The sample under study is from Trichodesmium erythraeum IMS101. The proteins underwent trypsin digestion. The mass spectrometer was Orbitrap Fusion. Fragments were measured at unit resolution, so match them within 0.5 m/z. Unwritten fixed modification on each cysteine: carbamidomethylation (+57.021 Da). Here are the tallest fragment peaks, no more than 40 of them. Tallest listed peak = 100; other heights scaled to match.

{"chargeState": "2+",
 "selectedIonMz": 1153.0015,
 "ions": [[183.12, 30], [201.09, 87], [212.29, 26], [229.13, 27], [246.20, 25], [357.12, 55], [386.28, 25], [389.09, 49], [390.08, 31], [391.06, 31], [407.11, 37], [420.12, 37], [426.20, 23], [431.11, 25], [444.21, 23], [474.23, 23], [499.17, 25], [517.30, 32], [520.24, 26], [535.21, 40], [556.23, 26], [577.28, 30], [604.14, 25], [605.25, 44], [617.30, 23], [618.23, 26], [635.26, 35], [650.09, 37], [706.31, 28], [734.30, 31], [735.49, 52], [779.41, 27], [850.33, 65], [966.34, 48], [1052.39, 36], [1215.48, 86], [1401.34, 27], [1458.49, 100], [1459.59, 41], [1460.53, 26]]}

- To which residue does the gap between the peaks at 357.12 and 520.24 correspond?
  The separation is 163.12, consistent with tyrosine (Y) at residue mass 163.06.

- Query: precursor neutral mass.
  First m/z − 1.00728, then × 2: 2303.988 Da.

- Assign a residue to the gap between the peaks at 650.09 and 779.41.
  gap=129.32; residue=glutamate (E); residue mass=129.04

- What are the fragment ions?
  y3 420.12
y4 535.21
y5 650.09
y6 779.41
y7 850.33
y9 1052.39
y10 1215.48
y11 1401.34
y12 1458.49
b2 229.13
b3 357.12
b4 520.24
b5 635.26
b6 734.30
b5-H2O 617.30
b5-NH3 618.23
a2 201.09
a6 706.31
y12 M+1 1459.59

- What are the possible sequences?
  DLQYDVIGWYSDAEDDCLK (very high)

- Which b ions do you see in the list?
  b2, b3, b4, b5 and b6.

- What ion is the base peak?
  The ion y12 gives the peak at m/z 1458.49; it corresponds to the last 12 residues (GWYSDAEDDCLK), charge 1+.

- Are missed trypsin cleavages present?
  None present.